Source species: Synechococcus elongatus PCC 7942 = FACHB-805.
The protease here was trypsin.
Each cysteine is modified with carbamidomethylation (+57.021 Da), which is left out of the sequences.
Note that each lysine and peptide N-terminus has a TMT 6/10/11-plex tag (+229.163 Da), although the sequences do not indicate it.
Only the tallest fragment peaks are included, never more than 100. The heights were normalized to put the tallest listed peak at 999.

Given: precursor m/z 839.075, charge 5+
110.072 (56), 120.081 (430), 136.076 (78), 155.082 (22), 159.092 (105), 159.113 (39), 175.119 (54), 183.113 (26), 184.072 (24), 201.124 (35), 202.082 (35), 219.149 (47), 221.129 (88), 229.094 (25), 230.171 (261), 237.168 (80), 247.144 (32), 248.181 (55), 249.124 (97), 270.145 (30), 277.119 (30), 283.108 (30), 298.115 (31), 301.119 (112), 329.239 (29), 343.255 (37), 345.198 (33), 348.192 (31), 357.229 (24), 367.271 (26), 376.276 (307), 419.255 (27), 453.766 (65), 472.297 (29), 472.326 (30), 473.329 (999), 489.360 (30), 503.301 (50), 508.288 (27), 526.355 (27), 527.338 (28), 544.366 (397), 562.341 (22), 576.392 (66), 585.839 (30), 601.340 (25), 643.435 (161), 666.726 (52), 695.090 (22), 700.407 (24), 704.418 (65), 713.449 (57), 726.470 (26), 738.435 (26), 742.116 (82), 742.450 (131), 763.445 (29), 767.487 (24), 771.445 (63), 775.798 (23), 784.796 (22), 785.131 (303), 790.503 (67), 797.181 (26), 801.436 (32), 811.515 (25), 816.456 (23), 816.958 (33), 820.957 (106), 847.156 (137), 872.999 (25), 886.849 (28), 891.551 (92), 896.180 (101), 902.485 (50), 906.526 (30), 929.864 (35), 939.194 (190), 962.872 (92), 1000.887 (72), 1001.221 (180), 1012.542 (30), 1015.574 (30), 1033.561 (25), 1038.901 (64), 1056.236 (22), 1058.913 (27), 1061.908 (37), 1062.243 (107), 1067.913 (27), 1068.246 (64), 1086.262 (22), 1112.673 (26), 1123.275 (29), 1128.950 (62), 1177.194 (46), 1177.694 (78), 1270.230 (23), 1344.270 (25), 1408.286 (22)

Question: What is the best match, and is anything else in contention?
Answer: LNTVVREELLEDKLLEWFEANNSVTFVAPK
Confidence in the match: confident

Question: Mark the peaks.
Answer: 376.28 y1+, 473.33 y2+, 237.17 y2++, 544.37 y3+, 643.44 y4+, 790.50 y5+, 891.55 y6+, 343.26 b1+, 585.84 b8++, 763.45 b11++, 820.96 b12++, 666.73 b13+++, 704.42 b14+++, 1112.67 b15++, 742.12 b15+++, 1177.19 b16++, 785.13 b16+++, 1270.23 b17++, 847.16 b17+++, 896.18 b18+++, 1408.29 b19++, 939.19 b19+++, 962.87 b20+++, 1000.89 b21+++, 1038.90 b22+++, 1067.91 b23+++, 526.36 y3-H2O+, 527.34 y3-NH3+, 183.11 internal TV-H2O, 184.07 internal NS-H2O, 201.12 internal TV, 202.08 internal NS, 219.15 internal FV-CO, 221.13 internal TF-CO, 229.09 internal NN, 247.14 internal FV, 249.12 internal TF, 277.12 internal FE, 348.19 internal VTF, 120.08 imm(F), 159.09 imm(W), 230.17 whole tag, 742.45 b15+++ iso1, 1001.22 b21+++ iso1, 1068.25 b23+++ iso1, 1177.69 b16++ iso1

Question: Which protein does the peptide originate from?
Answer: Trigger factor (tig, Q935Z3), residues 408 to 437.

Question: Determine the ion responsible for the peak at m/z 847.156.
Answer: m/z 847.156 is assigned as b17+++, that is, the first 17 residues (LNTVVREELLEDKLLEW), charge 3+.

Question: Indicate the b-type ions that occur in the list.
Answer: b1, b8, b11, b12, b13, b14, b15, b16, b17, b18, b19, b20, b21, b22 and b23.

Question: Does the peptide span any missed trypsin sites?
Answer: 2 found, after R6 and K13.